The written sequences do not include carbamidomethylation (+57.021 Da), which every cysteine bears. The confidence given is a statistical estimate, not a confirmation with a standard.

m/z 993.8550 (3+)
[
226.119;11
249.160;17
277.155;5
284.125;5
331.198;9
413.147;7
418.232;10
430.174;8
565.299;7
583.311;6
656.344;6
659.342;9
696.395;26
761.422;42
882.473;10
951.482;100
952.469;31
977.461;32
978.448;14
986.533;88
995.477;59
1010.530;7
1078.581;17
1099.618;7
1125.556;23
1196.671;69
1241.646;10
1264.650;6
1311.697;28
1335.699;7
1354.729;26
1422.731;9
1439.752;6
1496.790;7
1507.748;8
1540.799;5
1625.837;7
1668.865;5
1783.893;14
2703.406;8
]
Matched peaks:
| m/z | ion |
|---|---|
| 331.198 | y(3) +PSK |
| 418.232 | y(4) +S |
| 565.299 | y(5) +F |
| 761.422 | y(7) +PV |
| 986.533 | y(9) +PQ |
| 1099.618 | y(10) +L |
| 1196.671 | y(11) +P |
| 1311.697 | y(12) +D |
| 1439.752 | y(13) +Q |
| 1625.837 | y(14) +W |
| 2703.406 | y(24) |
| 277.155 | b(2) +YI |
| 659.342 | b(6) |
| 1241.646 | b(11) |
| 1354.729 | b(12) +I |
| 1540.799 | b(13) +W |
| 1668.865 | b(14) +Q |
| 1783.893 | b(15) +D |
| 1422.731 | y(13)-NH3 |
| 249.160 | a(2) |
| 226.119 | PQ internal |
| 284.125 | GPE internal |
| 430.174 | WQD internal |
| 583.311 | PKEDL internal |
| 656.344 | PQPVFS internal |
| 696.395 | PKEDLI internal |
Possible sequences:
#1 YIGPEVPKEDLIWQDPLPQPVFSPSK [high]
PTMs: none | Precursor mass error: +0.1 ppm | Share of listed intensity explained: 57% | Bonds covered: 13 of 25 | Residues whose order the peaks leave open: Y1-I2, G3-V6, P7-L11, P18-Q19, P20-V21, P24-K26

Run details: Species of origin: Enterobacter cloacae. Sample conditions: strain: ATCC 23355; material: cell lysate; extract: streptavidin enrichment of click-labelled proteins. Protein digestion was performed with trypsin. What were the spectra measured on? Q Exactive Plus. Fragment m/z values are singly charged equivalents where a charge could be assigned, and as recorded otherwise.